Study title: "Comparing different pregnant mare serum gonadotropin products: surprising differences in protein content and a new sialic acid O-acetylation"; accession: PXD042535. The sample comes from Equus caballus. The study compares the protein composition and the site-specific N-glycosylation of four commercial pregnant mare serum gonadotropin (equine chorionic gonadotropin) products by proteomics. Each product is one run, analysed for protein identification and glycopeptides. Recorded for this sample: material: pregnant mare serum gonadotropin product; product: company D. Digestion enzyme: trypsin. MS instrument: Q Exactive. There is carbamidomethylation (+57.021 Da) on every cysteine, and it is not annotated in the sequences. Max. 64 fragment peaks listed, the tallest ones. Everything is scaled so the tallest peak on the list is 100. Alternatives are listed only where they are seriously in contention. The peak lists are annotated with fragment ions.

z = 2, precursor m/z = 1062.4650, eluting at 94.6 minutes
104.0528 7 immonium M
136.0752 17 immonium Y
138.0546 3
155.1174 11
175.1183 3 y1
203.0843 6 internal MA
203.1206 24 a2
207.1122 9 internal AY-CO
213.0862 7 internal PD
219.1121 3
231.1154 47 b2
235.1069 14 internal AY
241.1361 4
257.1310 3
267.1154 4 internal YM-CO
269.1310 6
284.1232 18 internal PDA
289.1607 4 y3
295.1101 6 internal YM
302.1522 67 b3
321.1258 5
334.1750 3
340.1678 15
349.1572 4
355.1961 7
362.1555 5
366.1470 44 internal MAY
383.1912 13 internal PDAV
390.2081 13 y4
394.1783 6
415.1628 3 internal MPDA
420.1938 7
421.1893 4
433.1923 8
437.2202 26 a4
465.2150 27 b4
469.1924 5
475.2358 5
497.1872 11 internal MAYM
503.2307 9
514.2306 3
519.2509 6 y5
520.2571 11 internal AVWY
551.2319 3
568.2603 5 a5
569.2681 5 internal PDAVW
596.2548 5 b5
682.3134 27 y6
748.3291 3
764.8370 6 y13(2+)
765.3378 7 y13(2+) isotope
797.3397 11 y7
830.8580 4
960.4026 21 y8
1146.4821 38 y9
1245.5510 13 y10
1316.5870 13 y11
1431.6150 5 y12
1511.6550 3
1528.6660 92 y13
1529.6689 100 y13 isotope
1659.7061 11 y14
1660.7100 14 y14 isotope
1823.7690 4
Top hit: VMAYMPDAVWYDYETGGR
Assignment confidence: near certain, 99%
Molecular formula: C96H134N22O29S2; Calculated mass: 2122.9128 Da; Mass error: +1.2 ppm; Share of listed intensity explained: 85%; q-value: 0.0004; From protein: Maltase-glucoamylase (MGAM, A0A3Q2LDB5); Protein positions: 805-822; Observed mass: 2122.915 Da